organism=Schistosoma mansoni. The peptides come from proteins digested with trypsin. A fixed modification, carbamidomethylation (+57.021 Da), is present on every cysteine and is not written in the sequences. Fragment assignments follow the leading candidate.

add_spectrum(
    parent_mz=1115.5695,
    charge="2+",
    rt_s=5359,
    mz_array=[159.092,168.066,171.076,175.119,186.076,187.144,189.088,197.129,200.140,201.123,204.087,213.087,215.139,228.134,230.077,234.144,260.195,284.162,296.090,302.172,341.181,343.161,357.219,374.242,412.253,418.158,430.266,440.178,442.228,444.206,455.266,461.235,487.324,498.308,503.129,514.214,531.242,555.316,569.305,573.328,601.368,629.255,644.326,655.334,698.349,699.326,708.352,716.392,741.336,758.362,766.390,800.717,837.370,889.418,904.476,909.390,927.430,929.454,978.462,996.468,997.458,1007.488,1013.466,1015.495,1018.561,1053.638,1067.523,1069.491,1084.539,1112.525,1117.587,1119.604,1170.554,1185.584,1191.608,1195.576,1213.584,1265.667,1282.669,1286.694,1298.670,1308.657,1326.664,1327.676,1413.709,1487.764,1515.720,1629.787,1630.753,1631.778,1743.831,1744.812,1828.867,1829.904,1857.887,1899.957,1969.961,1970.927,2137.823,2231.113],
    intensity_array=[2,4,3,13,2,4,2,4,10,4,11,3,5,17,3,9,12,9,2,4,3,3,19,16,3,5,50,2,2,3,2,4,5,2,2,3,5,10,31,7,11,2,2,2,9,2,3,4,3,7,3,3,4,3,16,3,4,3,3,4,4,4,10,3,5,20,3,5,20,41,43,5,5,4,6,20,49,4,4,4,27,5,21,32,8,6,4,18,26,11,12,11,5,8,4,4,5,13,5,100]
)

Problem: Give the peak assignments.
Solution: y(2) +IK (260.195) | y(3) +N (374.242) | y(4) +L (487.324) | y(5) +N (601.368) | y(6) +D (716.392) | y(8) +ST (904.476) | y(18) 2+ (1015.495) | b(2) +LS (201.123) | b(3) +R (357.219) | b(5) +PD (569.305) | b(6) +E (698.349) | b(9) +NNS (1013.466) | b(10) +V (1112.525) | b(11) +T (1213.584) | b(12) +I (1326.664) | b(13) +S (1413.709) | b(15) +TD (1629.787) | b(16) +N (1743.831) | b(18) +LN (1970.927) | y(12)-H2O (1286.694) | b(8)-NH3 (909.390) | b(11)-H2O (1195.576) | b(12)-H2O (1308.657) | b(12)-NH3 2+ (655.334) | a(10) (1084.539) | a(11) (1185.584) | a(12) (1298.670) | TIS-H2O internal (284.162) | TIS internal (302.172) | DNL internal (343.161) | STDN internal (418.158) | b(12) isotope (1327.676)

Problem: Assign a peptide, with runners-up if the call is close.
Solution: {"LSRPDENNSVTISTDNLNIK": 0.99}

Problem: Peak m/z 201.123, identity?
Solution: m/z 201.123 is assigned as b(2), that is, the first 2 residues (LS), charge 1+.

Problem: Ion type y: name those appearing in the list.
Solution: y2, y3, y4, y5, y6, y8 and y18.